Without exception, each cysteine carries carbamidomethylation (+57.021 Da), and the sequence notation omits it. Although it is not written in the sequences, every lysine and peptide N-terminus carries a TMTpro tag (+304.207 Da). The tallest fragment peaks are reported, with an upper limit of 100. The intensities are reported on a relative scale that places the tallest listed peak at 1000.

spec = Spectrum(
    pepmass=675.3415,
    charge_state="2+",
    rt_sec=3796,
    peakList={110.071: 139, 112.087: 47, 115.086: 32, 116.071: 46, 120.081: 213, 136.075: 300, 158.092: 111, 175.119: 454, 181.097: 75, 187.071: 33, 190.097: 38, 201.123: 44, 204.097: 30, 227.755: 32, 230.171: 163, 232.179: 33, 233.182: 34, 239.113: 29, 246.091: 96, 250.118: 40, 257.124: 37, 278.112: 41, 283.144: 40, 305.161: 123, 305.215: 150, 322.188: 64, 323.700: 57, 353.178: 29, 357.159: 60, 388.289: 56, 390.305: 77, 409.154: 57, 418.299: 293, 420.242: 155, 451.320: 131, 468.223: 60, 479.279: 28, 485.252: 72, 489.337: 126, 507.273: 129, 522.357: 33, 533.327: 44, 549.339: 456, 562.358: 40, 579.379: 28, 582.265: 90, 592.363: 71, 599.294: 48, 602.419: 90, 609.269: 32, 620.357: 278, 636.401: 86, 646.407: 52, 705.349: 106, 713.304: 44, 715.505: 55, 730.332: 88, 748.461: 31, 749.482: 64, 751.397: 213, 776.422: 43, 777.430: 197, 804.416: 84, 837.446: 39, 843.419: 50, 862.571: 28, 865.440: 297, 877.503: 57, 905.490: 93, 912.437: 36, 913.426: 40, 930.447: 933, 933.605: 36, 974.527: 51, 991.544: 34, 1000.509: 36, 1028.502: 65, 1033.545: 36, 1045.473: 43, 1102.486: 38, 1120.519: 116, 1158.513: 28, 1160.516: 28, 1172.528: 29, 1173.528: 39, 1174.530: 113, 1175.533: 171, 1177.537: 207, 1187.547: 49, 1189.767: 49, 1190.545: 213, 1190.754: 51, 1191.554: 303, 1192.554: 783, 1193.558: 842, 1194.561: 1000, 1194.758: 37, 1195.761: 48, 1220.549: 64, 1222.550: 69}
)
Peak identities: imm(R-NH3) at 112.09, imm(F) at 120.08, imm(Y) at 136.08, y1-NH3 at 158.09, y1 at 175.12, y2-NH3 at 305.16, intact tag at 305.22, y2 at 322.19, y5-NH3++ at 357.16, int. MNY at 409.15, b1 at 420.24, y3-NH3 at 468.22, a2 at 479.28, y3 at 485.25, b2 at 507.27, y4-NH3 at 582.27, a3 at 592.36, y4 at 599.29, b3 at 620.36, y5-NH3 at 713.30, y5 at 730.33, b4 at 751.40, a5 at 837.45, y6 at 843.42, b5 at 865.44, y7-H2O at 912.44, y7-NH3 at 913.43, y7 at 930.45, a6 at 1000.51, b6 at 1028.50
Best match: DSIMNYFR, 90%
Modifications: only the fixed ones; Formula: C54[13C]7H93N13[15N]2O17S; Theoretical neutral mass: 1348.6770 Da; Intensity explained: 36%; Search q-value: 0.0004; Taxon: Homo sapiens; Neutral mass: 1348.668 Da; Residues the ladder does not order: none

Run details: The sample was sourced from Homo sapiens. Recorded for this sample: material: cells. Peptides were produced with trypsin as the protease. Fragmentation was done with HCD.